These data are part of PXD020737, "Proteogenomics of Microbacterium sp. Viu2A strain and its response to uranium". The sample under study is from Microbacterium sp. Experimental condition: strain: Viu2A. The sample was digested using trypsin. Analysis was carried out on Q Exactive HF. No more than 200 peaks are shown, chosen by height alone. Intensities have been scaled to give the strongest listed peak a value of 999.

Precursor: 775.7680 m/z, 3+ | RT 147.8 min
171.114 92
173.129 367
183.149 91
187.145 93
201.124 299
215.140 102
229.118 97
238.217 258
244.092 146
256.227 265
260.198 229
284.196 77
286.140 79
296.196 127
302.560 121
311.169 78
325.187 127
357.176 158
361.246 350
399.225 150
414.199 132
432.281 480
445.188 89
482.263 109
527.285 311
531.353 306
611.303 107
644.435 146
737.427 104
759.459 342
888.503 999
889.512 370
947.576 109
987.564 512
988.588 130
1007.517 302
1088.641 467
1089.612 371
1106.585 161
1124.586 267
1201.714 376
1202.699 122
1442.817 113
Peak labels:
- 260.198: y2
- 361.246: y3
- 432.281: y4
- 531.353: y5
- 644.435: y6
- 759.459: y7
- 888.503: y8
- 987.564: y9
- 1088.641: y10
- 1201.714: y11
- 1106.585: y21++
- 171.114: b2
- 284.196: b3
- 399.225: b4
- 527.285: b5
- 737.427: b7
- 1124.586: b11
- 1007.517: b10-H2O
- 173.129: int. TV-CO
- 187.145: int. LT-CO
- 201.124: int. TV
- 215.140: int. LT
- 229.118: int. LD
- 244.092: int. DQ
- 286.140: int. GLD
- 325.187: int. PLN
- 357.176: int. LDQ
- 414.199: int. GLDQ
- 889.512: y8 13C
Sequence: LGLDQPLNSSVLTVEDIVATIK
Reliability: confident, 99%
Mods: none
Molecular formula: C103H177N25O35
Error: -0.7 ppm
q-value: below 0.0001
Protein: DNA-directed RNA polymerase subunit beta (rpoB, A0AAD3X169)
Protein positions: 308-329
Neutral mass: 2324.282 Da
Residues the ladder does not order: P6-L7, N8-V11, I21-K22